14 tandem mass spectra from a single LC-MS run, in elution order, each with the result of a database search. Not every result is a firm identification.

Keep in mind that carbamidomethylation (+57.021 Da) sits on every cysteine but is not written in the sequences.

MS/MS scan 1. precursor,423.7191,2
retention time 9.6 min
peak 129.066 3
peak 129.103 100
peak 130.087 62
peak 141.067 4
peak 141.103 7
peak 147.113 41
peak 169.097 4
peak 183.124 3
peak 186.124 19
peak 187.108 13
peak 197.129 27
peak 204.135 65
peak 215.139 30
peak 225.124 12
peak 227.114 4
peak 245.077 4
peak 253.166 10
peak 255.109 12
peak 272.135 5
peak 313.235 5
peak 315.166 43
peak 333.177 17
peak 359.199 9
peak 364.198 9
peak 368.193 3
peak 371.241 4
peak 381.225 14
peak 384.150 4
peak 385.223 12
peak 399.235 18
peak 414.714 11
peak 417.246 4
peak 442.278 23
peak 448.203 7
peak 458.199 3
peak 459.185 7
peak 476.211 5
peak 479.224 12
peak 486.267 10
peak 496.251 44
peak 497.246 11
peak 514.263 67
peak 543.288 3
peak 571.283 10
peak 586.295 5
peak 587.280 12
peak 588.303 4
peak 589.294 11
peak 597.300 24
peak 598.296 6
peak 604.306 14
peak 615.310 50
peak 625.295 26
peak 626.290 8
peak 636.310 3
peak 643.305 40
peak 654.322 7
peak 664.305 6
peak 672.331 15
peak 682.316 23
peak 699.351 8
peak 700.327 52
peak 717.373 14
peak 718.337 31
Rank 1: ELRDEGK
Estimated confidence: confident, 99%
Also possible: -
Matched peaks:
m/z 129.103: y1-18
m/z 130.087: y1-17
m/z 147.113: y1
m/z 186.124: y2-18
m/z 187.108: y2-17
m/z 204.135: y2
m/z 215.139: a2
m/z 225.124: b2-18
m/z 245.077: int(DE)
m/z 272.135: int(RD)
m/z 315.166: y3-18
m/z 333.177: y3
m/z 359.199: y6^2
m/z 371.241: a3
m/z 381.225: b3-18
m/z 385.223: int(LRD)
m/z 399.235: b3
m/z 414.714: parent-18^2
m/z 448.203: y4
m/z 458.199: int(RDEG)
m/z 486.267: a4
m/z 496.251: b4-18
m/z 514.263: b4
m/z 586.295: y5-18
m/z 587.280: y5-17
m/z 604.306: y5
m/z 615.310: a5
m/z 625.295: b5-18
m/z 643.305: b5
m/z 672.331: a6
m/z 682.316: b6-18
m/z 700.327: b6

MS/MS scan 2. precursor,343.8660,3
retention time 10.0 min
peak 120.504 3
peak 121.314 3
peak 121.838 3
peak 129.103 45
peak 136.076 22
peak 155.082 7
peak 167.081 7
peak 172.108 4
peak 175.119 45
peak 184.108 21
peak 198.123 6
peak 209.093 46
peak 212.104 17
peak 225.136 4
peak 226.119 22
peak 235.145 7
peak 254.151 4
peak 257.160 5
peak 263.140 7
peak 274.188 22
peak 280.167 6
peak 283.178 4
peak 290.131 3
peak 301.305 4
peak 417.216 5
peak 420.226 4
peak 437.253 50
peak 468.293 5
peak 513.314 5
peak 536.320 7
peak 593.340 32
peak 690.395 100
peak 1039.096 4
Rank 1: PNKPGVYVR
Estimated confidence: confident, 99%
Also possible: -
Matched peaks:
m/z 136.076: imm(Y)
m/z 155.082: int(PG)
m/z 175.119: y1
m/z 184.108: a2
m/z 212.104: b2
m/z 235.145: int(VY-28)
m/z 254.151: int(PGV)
m/z 257.160: y2-17
m/z 263.140: int(VY)
m/z 274.188: y2
m/z 283.178: int(KPG)
m/z 417.216: int(PGVY)
m/z 420.226: b4-17
m/z 437.253: b4
m/z 536.320: y4
m/z 593.340: b6
m/z 690.395: y6

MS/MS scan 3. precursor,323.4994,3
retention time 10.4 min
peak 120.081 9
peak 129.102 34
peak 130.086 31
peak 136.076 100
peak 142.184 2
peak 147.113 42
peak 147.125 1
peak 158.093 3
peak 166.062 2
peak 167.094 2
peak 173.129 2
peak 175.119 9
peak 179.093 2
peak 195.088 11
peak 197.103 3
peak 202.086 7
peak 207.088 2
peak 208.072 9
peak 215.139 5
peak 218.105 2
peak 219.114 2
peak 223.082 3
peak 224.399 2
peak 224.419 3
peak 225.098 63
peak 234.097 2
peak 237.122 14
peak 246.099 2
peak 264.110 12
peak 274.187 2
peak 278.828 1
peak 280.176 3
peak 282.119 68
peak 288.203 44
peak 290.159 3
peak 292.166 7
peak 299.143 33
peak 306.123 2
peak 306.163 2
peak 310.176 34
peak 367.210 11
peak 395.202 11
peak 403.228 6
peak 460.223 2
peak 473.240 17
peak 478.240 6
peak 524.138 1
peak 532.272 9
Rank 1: SHGITYYK
Estimated confidence: confident, 99%
Also possible: -
Matched peaks:
m/z 129.102: y1-18
m/z 130.086: y1-17
m/z 136.076: imm(Y)
m/z 147.113: y1
m/z 167.094: int(HG-28)
m/z 195.088: int(HG)
m/z 197.103: a2
m/z 207.088: b2-18
m/z 215.139: int(IT)
m/z 225.098: b2
m/z 237.122: y3^2
m/z 264.110: b3-18
m/z 282.119: b3
m/z 292.166: y2-18
m/z 310.176: y2
m/z 367.210: a4
m/z 395.202: b4
m/z 473.240: y3
m/z 478.240: b5-18

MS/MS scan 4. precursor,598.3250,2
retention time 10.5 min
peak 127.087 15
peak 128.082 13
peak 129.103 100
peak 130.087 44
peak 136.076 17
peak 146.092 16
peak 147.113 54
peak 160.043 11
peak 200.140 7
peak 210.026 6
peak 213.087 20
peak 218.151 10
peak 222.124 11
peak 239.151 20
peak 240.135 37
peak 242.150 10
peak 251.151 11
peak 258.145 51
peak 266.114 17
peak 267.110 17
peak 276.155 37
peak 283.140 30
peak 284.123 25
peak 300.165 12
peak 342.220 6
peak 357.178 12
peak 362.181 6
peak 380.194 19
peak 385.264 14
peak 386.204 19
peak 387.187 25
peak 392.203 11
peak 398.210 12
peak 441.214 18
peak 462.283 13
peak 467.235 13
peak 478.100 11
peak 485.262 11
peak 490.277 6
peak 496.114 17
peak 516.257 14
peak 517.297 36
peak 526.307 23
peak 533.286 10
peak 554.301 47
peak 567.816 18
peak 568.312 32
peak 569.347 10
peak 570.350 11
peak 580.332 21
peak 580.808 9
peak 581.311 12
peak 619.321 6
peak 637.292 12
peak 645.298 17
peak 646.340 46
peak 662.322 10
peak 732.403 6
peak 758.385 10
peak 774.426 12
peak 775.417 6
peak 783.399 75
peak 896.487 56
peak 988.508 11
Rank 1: QK(+43.01)LHELQEK
Estimated confidence: possible, 60%
Also possible: (+43.01)-QKLHELQEK [unlikely, 25%]
Too few site-determining ions to place the modification firmly.
Matched peaks under the best match:
m/z 129.103: y1-18
m/z 130.087: y1-17
m/z 147.113: y1
m/z 242.150: int(LQ)
m/z 251.151: int(LH)
m/z 258.145: y2-18
m/z 267.110: int(HE)
m/z 276.155: y2
m/z 283.140: b2-17
m/z 300.165: b2
m/z 362.181: int(LHE-18)
m/z 380.194: int(LHE)
m/z 386.204: y3-18
m/z 387.187: y3-17
m/z 392.203: y6^2
m/z 517.297: y4
m/z 533.286: b4-17
m/z 646.340: y5
m/z 662.322: b5-17
m/z 774.426: b6-18
m/z 775.417: b6-17
m/z 783.399: y6
m/z 896.487: y7

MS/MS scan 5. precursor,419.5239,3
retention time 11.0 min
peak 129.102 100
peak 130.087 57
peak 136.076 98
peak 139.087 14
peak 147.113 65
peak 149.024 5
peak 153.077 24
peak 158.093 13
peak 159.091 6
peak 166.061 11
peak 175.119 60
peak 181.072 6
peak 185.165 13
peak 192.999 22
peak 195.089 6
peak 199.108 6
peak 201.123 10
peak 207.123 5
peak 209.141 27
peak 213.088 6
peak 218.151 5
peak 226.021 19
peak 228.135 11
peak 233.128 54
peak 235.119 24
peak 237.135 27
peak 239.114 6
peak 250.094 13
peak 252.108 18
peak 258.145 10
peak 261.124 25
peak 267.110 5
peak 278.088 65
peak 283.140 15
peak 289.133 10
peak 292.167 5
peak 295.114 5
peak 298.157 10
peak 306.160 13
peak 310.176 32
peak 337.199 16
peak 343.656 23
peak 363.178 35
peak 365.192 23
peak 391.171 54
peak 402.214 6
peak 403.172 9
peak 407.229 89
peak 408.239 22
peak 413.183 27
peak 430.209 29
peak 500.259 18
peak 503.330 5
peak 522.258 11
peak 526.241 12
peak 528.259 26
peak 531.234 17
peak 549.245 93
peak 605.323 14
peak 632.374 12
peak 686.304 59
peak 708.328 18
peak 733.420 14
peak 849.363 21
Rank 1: (+43.01)-HGGLYHENMR
Estimated confidence: likely, 80%
Also possible: -
Matched peaks:
m/z 136.076: imm(Y)
m/z 153.077: a1
m/z 158.093: y1-17
m/z 175.119: y1
m/z 181.072: b1
m/z 228.135: int(GGL)
m/z 289.133: y2-17
m/z 295.114: b3
m/z 306.160: y2
m/z 343.656: y5^2
m/z 403.172: y3-17
m/z 531.234: y4-18
m/z 549.245: y4
m/z 686.304: y5
m/z 708.328: b6
m/z 849.363: y6

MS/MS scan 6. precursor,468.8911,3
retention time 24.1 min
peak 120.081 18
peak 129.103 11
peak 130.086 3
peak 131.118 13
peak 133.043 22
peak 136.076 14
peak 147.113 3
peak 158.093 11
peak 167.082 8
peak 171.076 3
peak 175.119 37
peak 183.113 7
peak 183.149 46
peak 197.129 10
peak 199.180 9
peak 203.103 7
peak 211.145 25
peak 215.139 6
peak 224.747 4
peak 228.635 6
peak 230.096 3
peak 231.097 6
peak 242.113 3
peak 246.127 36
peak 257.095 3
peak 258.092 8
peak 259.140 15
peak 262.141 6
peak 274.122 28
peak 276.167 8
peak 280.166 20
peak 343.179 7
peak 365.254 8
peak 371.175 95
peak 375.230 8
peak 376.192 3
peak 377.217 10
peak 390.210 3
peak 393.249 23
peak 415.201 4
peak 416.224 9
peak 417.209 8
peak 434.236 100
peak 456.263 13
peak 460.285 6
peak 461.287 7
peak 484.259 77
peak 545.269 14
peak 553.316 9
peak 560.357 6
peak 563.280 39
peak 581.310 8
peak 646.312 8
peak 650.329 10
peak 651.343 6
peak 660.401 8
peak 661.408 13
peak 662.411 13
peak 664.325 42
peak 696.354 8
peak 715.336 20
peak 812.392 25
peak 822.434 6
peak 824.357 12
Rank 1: PICLPCTEGTTR
Estimated confidence: confident, 99%
Also possible: -
Matched peaks:
m/z 133.043: imm(C(cam))
m/z 158.093: y1-17
m/z 175.119: y1
m/z 183.149: a2
m/z 203.103: int(TT)
m/z 211.145: b2
m/z 230.096: int(PC-28)
m/z 231.097: int(TE)
m/z 246.127: int(IC-28)
m/z 258.092: int(PC)
m/z 259.140: y2-17
m/z 274.122: int(IC)
m/z 276.167: y2
m/z 343.179: a3
m/z 371.175: b3
m/z 377.217: y3
m/z 416.224: y4-18
m/z 417.209: y4-17
m/z 434.236: y4
m/z 456.263: a4
m/z 484.259: b4
m/z 545.269: y5-18
m/z 553.316: a5
m/z 563.280: y5
m/z 581.310: b5
m/z 646.312: y6-18
m/z 664.325: y6
m/z 824.357: y7

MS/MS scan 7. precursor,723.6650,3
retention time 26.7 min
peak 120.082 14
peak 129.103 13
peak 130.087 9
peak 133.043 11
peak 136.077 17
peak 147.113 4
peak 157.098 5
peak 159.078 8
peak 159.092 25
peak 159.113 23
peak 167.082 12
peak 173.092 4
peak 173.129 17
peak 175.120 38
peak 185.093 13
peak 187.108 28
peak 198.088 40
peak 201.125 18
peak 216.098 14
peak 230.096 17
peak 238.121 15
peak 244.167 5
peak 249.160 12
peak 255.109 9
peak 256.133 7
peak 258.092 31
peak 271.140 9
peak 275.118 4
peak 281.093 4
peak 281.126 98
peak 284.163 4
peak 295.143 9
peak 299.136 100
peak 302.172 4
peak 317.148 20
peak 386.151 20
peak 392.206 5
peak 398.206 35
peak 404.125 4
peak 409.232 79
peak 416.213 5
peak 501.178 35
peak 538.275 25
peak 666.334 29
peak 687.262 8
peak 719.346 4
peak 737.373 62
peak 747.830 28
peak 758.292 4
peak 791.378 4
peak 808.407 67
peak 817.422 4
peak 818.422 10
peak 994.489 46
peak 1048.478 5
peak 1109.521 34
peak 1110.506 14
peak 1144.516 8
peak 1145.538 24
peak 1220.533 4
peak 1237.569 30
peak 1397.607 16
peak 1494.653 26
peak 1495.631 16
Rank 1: (+43.01)-ATTVTGTPCQDWAAQEPHR
Estimated confidence: probable, 90%
Also possible: -
Matched peaks:
m/z 133.043: imm(C(cam))
m/z 159.078: int(TG)
m/z 159.092: imm(W)
m/z 173.129: int(TV-28)
m/z 175.120: y1
m/z 198.088: b2-18
m/z 201.125: int(TV)
m/z 216.098: b2
m/z 230.096: int(PC-28)
m/z 258.092: int(PC)
m/z 271.140: int(AAQ)
m/z 284.163: int(TTV-18)
m/z 299.136: b3-18
m/z 302.172: int(TTV)
m/z 317.148: b3
m/z 386.151: int(PCQ)
m/z 392.206: y3-17
m/z 398.206: b4-18
m/z 404.125: int(CQD)
m/z 409.232: y3
m/z 416.213: b4
m/z 501.178: int(PCQD)
m/z 538.275: y4
m/z 666.334: y5
m/z 687.262: int(PCQDW)
m/z 737.373: y6
m/z 747.830: y12^2
m/z 758.292: int(PCQDWA)
m/z 791.378: y7-17
m/z 808.407: y7
m/z 994.489: y8
m/z 1109.521: y9
m/z 1220.533: y10-17
m/z 1237.569: y10
m/z 1397.607: y11
m/z 1494.653: y12

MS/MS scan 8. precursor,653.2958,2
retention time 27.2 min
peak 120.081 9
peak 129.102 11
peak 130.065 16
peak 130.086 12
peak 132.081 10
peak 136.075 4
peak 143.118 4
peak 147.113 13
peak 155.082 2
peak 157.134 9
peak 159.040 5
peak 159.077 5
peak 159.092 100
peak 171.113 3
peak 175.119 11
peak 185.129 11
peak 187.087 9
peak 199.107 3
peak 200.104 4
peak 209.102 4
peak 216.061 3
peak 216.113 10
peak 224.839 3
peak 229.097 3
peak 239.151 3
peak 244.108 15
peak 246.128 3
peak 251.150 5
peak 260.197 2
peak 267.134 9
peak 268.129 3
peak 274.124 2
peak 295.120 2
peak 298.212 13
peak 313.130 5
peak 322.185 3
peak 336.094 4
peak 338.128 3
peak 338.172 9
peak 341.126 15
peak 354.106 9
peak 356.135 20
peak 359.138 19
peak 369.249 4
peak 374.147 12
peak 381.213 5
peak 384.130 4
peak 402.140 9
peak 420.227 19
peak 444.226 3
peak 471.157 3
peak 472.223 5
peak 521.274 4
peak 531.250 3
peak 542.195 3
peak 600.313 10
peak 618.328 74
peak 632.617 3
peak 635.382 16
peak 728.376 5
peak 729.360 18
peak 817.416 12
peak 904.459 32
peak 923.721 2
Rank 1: (+43.01)-DGWSAQPTCIK
Estimated confidence: probable, 85%
Also possible: -
Matched peaks:
m/z 129.102: y1-18
m/z 130.086: y1-17
m/z 147.113: y1
m/z 159.040: b1
m/z 159.077: int(SA)
m/z 159.092: imm(W)
m/z 171.113: int(PT-28)
m/z 199.107: int(PT)
m/z 200.104: int(AQ)
m/z 216.061: b2
m/z 216.113: int(GW-28)
m/z 244.108: int(GW)
m/z 246.128: int(CI-28)
m/z 260.197: y2
m/z 274.124: int(CI)
m/z 341.126: int(PTC-18)
m/z 359.138: int(PTC)
m/z 374.147: a3
m/z 384.130: b3-18
m/z 402.140: b3
m/z 420.227: y3
m/z 471.157: b4-18
m/z 472.223: int(PTCI)
m/z 521.274: y4
m/z 542.195: b5-18
m/z 600.313: y5-18
m/z 618.328: y5
m/z 728.376: y6-18
m/z 729.360: y6-17
m/z 817.416: y7
m/z 904.459: y8

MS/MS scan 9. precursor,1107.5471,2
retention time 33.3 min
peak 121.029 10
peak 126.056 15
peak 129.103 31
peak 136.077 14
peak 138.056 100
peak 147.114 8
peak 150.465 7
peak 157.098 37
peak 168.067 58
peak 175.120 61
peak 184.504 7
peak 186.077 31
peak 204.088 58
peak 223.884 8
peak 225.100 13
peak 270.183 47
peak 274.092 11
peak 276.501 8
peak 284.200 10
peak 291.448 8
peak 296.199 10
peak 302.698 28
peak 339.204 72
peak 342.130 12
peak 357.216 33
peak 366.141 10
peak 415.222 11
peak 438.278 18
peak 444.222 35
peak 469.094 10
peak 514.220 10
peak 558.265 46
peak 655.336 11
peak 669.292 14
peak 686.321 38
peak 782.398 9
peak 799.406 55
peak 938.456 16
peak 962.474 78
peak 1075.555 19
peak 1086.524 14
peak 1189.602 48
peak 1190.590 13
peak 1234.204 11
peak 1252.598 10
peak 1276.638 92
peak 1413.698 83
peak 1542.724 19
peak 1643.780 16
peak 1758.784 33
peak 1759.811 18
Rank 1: (+43.01)-LISVDTEHSNIYLQNGPDR
Estimated confidence: probable, 90%
Also possible: -
Matched peaks:
m/z 129.103: a1
m/z 136.077: imm(Y)
m/z 157.098: b1
m/z 175.120: y1
m/z 225.100: int(HS)
m/z 270.183: b2
m/z 339.204: b3-18
m/z 357.216: b3
m/z 415.222: int(ISVD)
m/z 438.278: b4-18
m/z 444.222: y4
m/z 558.265: y5
m/z 669.292: y6-17
m/z 686.321: y6
m/z 799.406: y7
m/z 938.456: b8
m/z 962.474: y8
m/z 1075.555: y9
m/z 1189.602: y10
m/z 1252.598: b11
m/z 1276.638: y11
m/z 1413.698: y12
m/z 1542.724: y13
m/z 1643.780: y14
m/z 1758.784: y15

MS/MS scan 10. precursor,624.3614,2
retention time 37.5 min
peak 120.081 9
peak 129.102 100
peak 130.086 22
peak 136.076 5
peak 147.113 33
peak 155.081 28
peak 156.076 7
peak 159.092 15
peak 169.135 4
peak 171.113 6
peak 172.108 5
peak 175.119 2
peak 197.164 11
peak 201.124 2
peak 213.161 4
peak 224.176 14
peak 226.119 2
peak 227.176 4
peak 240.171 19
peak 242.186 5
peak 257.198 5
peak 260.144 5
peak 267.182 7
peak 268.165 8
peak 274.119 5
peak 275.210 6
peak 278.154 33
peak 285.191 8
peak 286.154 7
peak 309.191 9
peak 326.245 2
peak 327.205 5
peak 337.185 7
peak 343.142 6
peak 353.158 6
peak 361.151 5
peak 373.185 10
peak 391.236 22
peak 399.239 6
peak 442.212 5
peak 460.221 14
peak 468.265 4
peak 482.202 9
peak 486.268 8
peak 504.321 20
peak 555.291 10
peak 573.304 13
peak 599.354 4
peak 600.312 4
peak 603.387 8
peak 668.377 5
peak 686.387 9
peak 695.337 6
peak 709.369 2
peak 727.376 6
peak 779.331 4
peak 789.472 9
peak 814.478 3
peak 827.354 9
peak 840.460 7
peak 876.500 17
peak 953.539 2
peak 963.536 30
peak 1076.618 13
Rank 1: (+43.01)-KLSSWVLLMK
Estimated confidence: probable, 90%
Also possible: -
Matched peaks:
m/z 129.102: y1-18
m/z 130.086: y1-17
m/z 147.113: y1
m/z 159.092: imm(W)
m/z 172.108: b1
m/z 257.198: a2
m/z 260.144: y2-18
m/z 267.182: b2-18
m/z 268.165: b2-17
m/z 278.154: y2
m/z 285.191: b2
m/z 326.245: int(VLL)
m/z 343.142: int(SSW-18)
m/z 361.151: int(SSW)
m/z 373.185: int(SWV)
m/z 391.236: y3
m/z 399.239: int(WVL)
m/z 460.221: int(SSWV)
m/z 486.268: int(SWVL)
m/z 504.321: y4
m/z 603.387: y5
m/z 727.376: b6-17
m/z 789.472: y6
m/z 840.460: b7-17
m/z 876.500: y7
m/z 953.539: b8-17
m/z 963.536: y8
m/z 1076.618: y9

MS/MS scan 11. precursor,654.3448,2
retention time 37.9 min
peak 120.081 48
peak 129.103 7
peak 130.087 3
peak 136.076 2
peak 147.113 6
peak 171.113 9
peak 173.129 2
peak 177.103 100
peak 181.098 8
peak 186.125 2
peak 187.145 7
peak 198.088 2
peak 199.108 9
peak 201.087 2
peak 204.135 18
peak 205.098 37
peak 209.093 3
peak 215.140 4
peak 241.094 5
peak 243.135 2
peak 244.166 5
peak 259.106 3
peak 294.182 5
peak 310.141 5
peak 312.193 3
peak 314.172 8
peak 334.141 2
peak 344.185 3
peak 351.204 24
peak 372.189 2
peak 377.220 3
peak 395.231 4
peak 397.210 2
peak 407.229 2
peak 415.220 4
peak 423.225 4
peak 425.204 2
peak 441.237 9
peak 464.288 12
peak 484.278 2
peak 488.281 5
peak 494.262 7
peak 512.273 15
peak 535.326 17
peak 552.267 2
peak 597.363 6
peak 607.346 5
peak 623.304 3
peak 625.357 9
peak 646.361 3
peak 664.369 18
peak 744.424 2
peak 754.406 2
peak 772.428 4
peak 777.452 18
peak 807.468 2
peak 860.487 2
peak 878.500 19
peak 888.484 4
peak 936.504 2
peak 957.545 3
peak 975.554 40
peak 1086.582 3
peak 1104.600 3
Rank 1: (+43.01)-TNLESILSYPK
Estimated confidence: possible, 40%
Also possible: -
Matched peaks:
m/z 129.103: y1-18
m/z 130.087: y1-17
m/z 136.076: imm(Y)
m/z 147.113: y1
m/z 241.094: b2-18
m/z 244.166: y2
m/z 259.106: b2
m/z 372.189: b3
m/z 395.231: y7-18^2
m/z 407.229: y3
m/z 494.262: y4
m/z 607.346: y5
m/z 807.468: y7
m/z 936.504: y8

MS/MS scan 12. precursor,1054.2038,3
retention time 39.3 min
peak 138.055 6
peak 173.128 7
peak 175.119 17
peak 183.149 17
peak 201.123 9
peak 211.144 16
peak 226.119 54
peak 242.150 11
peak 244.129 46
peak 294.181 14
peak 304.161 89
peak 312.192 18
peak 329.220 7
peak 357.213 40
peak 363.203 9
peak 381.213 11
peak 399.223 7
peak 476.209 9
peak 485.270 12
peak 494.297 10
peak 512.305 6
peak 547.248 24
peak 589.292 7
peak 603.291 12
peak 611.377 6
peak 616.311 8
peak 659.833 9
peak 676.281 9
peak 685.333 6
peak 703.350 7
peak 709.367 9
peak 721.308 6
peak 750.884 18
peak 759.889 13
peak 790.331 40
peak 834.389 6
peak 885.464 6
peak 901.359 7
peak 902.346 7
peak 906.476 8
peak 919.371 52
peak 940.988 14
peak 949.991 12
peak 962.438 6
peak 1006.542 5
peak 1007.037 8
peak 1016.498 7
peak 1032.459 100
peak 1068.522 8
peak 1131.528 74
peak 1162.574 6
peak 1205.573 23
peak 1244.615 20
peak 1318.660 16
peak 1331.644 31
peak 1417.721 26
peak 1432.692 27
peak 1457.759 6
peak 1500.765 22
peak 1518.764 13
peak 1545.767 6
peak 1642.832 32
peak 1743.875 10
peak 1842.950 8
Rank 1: (+43.01)-SILQMSLDHHIVTPLTSLVIENEAGDER
Estimated confidence: probable, 90%
Also possible: -
Matched peaks:
m/z 173.128: int(SL-28)
m/z 175.119: y1
m/z 183.149: int(PL-28)
m/z 201.123: int(SL)
m/z 211.144: int(PL)
m/z 226.119: b2-18
m/z 242.150: int(LQ)
m/z 244.129: b2
m/z 294.181: int(TPL-18)
m/z 304.161: y2
m/z 312.192: int(TPL)
m/z 329.220: a3
m/z 357.213: b3
m/z 399.223: int(PLTS)
m/z 476.209: y4
m/z 485.270: b4
m/z 512.305: int(PLTSL)
m/z 547.248: y5
m/z 603.291: b10^2
m/z 611.377: int(PLTSLV)
m/z 616.311: b5
m/z 659.833: b11^2
m/z 685.333: b6-18
m/z 703.350: b6
m/z 709.367: b12^2
m/z 750.884: b13-18^2
m/z 759.889: b13^2
m/z 790.331: y7
m/z 901.359: y8-18
m/z 902.346: y8-17
m/z 906.476: b16-18^2
m/z 919.371: y8
m/z 949.991: b17-18^2
m/z 1006.542: b18-18^2
m/z 1007.037: b18-18^2+i
m/z 1032.459: y9
m/z 1068.522: b9
m/z 1131.528: y10
m/z 1205.573: b10
m/z 1244.615: y11
m/z 1318.660: b11
m/z 1331.644: y12
m/z 1417.721: b12
m/z 1432.692: y13
m/z 1500.765: b13-18
m/z 1518.764: b13
m/z 1545.767: y14
m/z 1642.832: y15
m/z 1743.875: y16
m/z 1842.950: y17

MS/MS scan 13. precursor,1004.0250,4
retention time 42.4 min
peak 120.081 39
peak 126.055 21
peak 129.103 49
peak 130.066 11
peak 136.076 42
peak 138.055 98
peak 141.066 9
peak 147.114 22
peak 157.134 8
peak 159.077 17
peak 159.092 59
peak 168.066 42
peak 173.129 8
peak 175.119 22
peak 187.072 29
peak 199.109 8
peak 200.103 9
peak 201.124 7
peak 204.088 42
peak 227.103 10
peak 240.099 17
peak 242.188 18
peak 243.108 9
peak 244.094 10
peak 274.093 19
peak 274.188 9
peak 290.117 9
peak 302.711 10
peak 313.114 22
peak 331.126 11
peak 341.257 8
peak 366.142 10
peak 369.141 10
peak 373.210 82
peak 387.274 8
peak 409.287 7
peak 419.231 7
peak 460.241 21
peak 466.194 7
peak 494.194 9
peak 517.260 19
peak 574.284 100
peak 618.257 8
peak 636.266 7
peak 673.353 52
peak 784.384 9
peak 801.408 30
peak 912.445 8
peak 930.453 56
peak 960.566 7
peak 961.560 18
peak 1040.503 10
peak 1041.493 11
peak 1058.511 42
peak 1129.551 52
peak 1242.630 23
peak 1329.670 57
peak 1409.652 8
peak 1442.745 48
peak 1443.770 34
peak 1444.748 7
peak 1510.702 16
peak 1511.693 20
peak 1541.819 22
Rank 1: ADGSYAAWLSRGSSTWLTAFVLKVLSLAQEQVGGSPEK via the M+3 peak
Estimated confidence: confident, 99%
Also possible: -
Matched peaks:
m/z 120.081: imm(F)
m/z 129.103: y1-18
m/z 130.066: y2-17^2
m/z 136.076: imm(Y)
m/z 147.114: y1
m/z 159.077: a2
m/z 159.092: imm(W)
m/z 173.129: int(LS-28)
m/z 187.072: b2
m/z 199.109: int(PE-28)
m/z 200.103: int(AQ)
m/z 201.124: int(LS)
m/z 227.103: int(PE)
m/z 242.188: int(LK)
m/z 244.094: b3
m/z 313.114: b4-18
m/z 331.126: b4
m/z 341.257: int(VLK)
m/z 373.210: y3
m/z 419.231: int(TAFV)
m/z 460.241: y4
m/z 466.194: a5
m/z 494.194: b5
m/z 517.260: y5
m/z 574.284: y6
m/z 618.257: b7-18
m/z 636.266: b7
m/z 673.353: y7
m/z 784.384: y8-17
m/z 801.408: y8
m/z 912.445: y9-18
m/z 930.453: y9
m/z 1040.503: y10-18
m/z 1041.493: y10-17
m/z 1058.511: y10
m/z 1129.551: y11
m/z 1242.630: y12
m/z 1329.670: y13
m/z 1409.652: b14
m/z 1442.745: y14
m/z 1510.702: b15
m/z 1511.693: b15+i
m/z 1541.819: y15

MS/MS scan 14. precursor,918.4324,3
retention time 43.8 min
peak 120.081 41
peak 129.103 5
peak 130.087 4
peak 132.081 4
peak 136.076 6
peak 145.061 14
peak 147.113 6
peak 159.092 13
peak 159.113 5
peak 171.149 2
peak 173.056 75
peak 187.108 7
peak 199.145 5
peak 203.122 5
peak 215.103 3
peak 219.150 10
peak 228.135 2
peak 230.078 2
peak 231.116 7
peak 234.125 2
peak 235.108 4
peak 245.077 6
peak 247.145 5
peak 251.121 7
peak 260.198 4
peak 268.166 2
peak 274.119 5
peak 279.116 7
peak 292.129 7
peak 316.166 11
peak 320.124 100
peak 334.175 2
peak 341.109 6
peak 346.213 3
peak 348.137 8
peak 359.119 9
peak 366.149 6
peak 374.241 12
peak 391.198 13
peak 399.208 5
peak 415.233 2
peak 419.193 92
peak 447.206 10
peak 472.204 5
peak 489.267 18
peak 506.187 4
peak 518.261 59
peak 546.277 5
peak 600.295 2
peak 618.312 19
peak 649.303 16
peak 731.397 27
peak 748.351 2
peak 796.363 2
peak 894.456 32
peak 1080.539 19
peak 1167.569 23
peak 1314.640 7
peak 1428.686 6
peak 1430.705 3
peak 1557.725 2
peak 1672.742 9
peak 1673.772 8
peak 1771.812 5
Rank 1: (+43.01)-EFVVMFSVVDENFSWYLEDNIK
Estimated confidence: probable, 90%
Also possible: -
Matched peaks:
m/z 120.081: imm(F)
m/z 129.103: y1-18
m/z 130.087: y1-17
m/z 136.076: imm(Y)
m/z 145.061: a1
m/z 147.113: y1
m/z 159.092: imm(W)
m/z 159.113: int(SV-28)
m/z 171.149: int(VV-28)
m/z 173.056: b1
m/z 187.108: int(SV)
m/z 199.145: int(VV)
m/z 203.122: int(VM-28)
m/z 215.103: int(VD)
m/z 219.150: int(FV-28)
m/z 228.135: int(NI)
m/z 230.078: int(DN)
m/z 231.116: int(VM)
m/z 235.108: int(FS)
m/z 245.077: int(DE)
m/z 247.145: int(FV)
m/z 251.121: int(MF-28)
m/z 260.198: y2
m/z 274.119: int(SW)
m/z 279.116: int(MF)
m/z 292.129: a2
m/z 316.166: int(FSV-18)
m/z 320.124: b2
m/z 334.175: int(FSV)
m/z 341.109: int(DEN-18)
m/z 346.213: int(FVV)
m/z 348.137: int(MFS-18)
m/z 359.119: int(DEN)
m/z 366.149: int(MFS)
m/z 374.241: y3
m/z 391.198: a3
m/z 419.193: b3
m/z 472.204: int(LEDN)
m/z 489.267: y4
m/z 506.187: int(DENF)
m/z 518.261: b4
m/z 600.295: y5-18
m/z 618.312: y5
m/z 649.303: b5
m/z 731.397: y6
m/z 796.363: b6
m/z 894.456: y7
m/z 1080.539: y8
m/z 1167.569: y9
m/z 1314.640: y10
m/z 1428.686: y11
m/z 1557.725: y12
m/z 1672.742: y13
m/z 1673.772: b14
m/z 1771.812: y14

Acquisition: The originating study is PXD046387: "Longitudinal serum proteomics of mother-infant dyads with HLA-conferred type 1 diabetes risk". The origin of the sample is Homo sapiens. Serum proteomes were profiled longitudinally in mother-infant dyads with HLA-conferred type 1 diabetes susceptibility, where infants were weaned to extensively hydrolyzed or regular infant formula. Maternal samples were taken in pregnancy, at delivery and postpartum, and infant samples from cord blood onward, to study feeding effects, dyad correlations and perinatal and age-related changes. Serum diluted in 8 M urea, reduced (DTT), alkylated (IAA), trypsin digested, SepPak desalted; 500 ng on EASY-nLC 1200 with 40 cm C18 column, Q Exactive HF, data-dependent top-15 HCD. Recorded for this sample: material: serum; clinical group: HLA-conferred type 1 diabetes risk. Digested with trypsin. Instrument: Q Exactive HF (fragmentation by HCD).